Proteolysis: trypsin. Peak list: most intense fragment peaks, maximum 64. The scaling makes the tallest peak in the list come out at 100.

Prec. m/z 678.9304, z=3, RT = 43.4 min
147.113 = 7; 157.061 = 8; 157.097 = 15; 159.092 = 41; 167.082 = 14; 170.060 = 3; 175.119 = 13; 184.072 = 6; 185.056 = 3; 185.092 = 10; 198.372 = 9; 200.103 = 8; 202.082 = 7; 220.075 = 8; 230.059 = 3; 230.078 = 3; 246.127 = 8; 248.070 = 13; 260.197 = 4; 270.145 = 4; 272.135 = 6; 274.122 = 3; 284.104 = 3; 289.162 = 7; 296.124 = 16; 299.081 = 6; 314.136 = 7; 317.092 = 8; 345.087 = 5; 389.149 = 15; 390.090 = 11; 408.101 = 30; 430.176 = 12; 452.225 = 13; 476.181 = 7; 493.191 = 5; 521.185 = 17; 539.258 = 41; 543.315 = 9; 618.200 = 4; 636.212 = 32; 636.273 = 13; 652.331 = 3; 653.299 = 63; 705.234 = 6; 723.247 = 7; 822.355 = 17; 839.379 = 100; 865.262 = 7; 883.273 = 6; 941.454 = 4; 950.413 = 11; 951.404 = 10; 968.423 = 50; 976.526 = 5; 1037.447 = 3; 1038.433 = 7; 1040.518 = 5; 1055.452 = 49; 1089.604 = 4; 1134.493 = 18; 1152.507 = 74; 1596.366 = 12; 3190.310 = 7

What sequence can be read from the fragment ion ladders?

Precursor record: m/z 678.9304 | charge 3+ | neutral mass 2033.769 Da.

With water plus a proton (19.018) as the starting point, the y ladder from the C-terminus reads:
y1 175.119: +156.101 = R
y2 289.162: +114.043 = N
y3 452.225: +163.063 = Y
y4 539.258: +87.033 = S
y5 653.299: +114.041 = N
y6 839.379: +186.080 = W
y7 968.423: +129.044 = E
y8 1055.452: +87.029 = S
y9 1152.507: +97.055 = P
From the last y ion to the whole peptide (MH+): 882.27 = a gap of unknown composition

b series read N-terminus first; origin at a proton (1.007):
b2 248.070: +247.063 = a gap (could be C(+57.02) + S, in either order)
b3 408.101: +160.031 = C(+57.02)
b4 521.185: +113.084 = L/I
b5 636.212: +115.027 = D
b6 723.247: +87.035 = S
b7 883.273: +160.026 = C(+57.02)

So far the sequence reads [247.063]C[+57.0215]LDSC[+57.0215]PSEWNSYNR, with masses in place of the unread parts. L is written for L/I.

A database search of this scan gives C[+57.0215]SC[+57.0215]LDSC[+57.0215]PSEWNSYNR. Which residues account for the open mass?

C[+57.0215]S weighs 247.063, for the gap of 247.063.
Whole peptide: calculated 2033.767 Da, measured 2033.769.

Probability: 99%
Fragment ions: int(PS-28) = 157.097 | imm(W) = 159.092 | int(PS-18) = 167.082 | y1 = 175.119 | int(NS-18) = 184.072 | int(PS) = 185.092 | int(NS) = 202.082 | a2 = 220.075 | b2-18 = 230.059 | int(C[+57.0215]L-28) = 246.127 | b2 = 248.070 | y2-17 = 272.135 | int(C[+57.0215]L) = 274.122 | y2 = 289.162 | int(PSE-18) = 296.124 | int(PSE) = 314.136 | int(C[+57.0215]LD) = 389.149 | b3-18 = 390.090 | b3 = 408.101 | int(EWN) = 430.176 | y3 = 452.225 | int(SC[+57.0215]LD) = 476.181 | a4 = 493.191 | b4 = 521.185 | y4 = 539.258 | b5-18 = 618.200 | b5 = 636.212 | y5-17 = 636.273 | y5 = 653.299 | b6-18 = 705.234 | b6 = 723.247 | y6-17 = 822.355 | y6 = 839.379 | b7-18 = 865.262 | b7 = 883.273 | y7-18 = 950.413 | y7-17 = 951.404 | y7 = 968.423 | y8-18 = 1037.447 | y8-17 = 1038.433 | y8 = 1055.452 | y9-18 = 1134.493 | y9 = 1152.507